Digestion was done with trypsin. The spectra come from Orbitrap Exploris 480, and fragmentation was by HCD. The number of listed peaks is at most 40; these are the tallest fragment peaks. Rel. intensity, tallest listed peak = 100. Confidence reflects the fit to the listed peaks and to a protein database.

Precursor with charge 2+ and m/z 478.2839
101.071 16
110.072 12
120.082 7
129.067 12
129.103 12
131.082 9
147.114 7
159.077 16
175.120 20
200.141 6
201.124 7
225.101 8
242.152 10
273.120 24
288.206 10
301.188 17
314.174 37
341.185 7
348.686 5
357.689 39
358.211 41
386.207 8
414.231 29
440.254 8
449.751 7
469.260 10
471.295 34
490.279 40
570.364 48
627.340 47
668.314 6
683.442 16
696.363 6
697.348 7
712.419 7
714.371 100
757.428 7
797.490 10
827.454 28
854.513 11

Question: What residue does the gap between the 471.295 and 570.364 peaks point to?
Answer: With a residue mass of 99.068, valine (V) matches the gap of 99.069.

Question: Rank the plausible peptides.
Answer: TGNIVLGPGK
Confidence in the match: 0.99

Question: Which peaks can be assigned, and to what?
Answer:
570.364  y6
358.211  y4
471.295  y5
273.120  b3
301.188  y3
683.442  y7
159.077  b2
129.103  y1-H2O
854.513  y9
797.490  y8
131.082  a2
386.207  b4
147.114  y1
341.185  y4-NH3

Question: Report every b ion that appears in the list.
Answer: b2, b3 and b4.

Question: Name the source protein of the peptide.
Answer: Uncharacterized protein (C3Y92_19565, A0A4P6HR60, Solidesulfovibrio carbinolicus), residues 72 to 81.